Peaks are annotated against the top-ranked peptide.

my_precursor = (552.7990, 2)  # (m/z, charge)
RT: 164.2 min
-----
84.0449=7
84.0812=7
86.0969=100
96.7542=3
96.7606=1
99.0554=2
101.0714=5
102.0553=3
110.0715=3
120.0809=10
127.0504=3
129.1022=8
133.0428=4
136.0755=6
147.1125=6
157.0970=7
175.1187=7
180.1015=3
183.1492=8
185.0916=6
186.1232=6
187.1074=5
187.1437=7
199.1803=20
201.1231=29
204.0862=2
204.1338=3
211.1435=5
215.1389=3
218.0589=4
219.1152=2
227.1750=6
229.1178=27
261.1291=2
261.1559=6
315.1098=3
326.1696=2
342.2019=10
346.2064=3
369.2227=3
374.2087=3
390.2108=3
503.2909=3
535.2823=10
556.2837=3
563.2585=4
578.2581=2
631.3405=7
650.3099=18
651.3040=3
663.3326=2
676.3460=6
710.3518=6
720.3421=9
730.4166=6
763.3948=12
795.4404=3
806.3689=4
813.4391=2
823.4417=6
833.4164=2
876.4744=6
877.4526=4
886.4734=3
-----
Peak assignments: 86.0969 imm L/I | 175.1187 y1 | 199.1803 LL-CO internal | 201.1231 a2 | 227.1750 LL internal | 229.1178 b2 | 342.2019 b3 | 535.2823 y5 | 650.3099 y6 | 763.3948 y7 | 876.4744 y8
Assignment: DLLIDTGTTR
Chance of being right: 0.95
Formula: C46H81N13O18
Precursor mass error: +1.1 ppm
Precursor neutral mass: 1103.583 Da

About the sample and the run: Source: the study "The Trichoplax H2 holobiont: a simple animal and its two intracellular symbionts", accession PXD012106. Origin (species): Trichoplax sp. H2. Recorded for this sample: material: whole animals. Protease used: trypsin. Acquisition details: instrument Q Exactive, fragmentation HCD.